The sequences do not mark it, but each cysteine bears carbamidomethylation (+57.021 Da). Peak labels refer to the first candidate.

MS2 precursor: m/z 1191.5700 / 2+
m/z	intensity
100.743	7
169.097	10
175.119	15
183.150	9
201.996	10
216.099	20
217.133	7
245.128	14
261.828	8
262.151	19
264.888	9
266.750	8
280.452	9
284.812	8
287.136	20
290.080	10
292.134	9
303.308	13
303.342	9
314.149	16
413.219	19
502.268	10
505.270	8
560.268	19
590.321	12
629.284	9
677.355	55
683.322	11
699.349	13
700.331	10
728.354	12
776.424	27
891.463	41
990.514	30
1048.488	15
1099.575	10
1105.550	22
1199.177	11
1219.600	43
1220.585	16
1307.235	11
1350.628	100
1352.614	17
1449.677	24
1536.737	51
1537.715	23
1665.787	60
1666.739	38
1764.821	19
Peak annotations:
internal-AP: 169.097
y1+: 175.119
b2+: 216.099
y2-NH3+: 245.128
y2+: 262.151
b3+: 287.136
internal-PFSVE: 560.268
y5+: 590.321
y6+: 677.355
b7-H2O+: 699.349
b7-NH3+: 700.331
y7+: 776.424
y8+: 891.463
y9+: 990.514
y19++: 1048.488
y10+: 1105.550
y11+: 1219.600
y12+: 1350.628
y13+: 1449.677
y14+: 1536.737
y15+: 1665.787
y16+: 1764.821
Top hit: TNAPFSVESVMNDVDVSSQLSR
Estimated confidence: 99%
Runners-up: none found
PTMs: none; Elemental formula: C99H160N28O38S; Monoisotopic mass: 2381.1169 Da; Intensity explained: 66%; Bond coverage: 16 of 21; Peptide ends: one end was not made by the enzyme

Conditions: Enzymatic digestion was performed using trypsin. MS2 fragmentation method: HCD.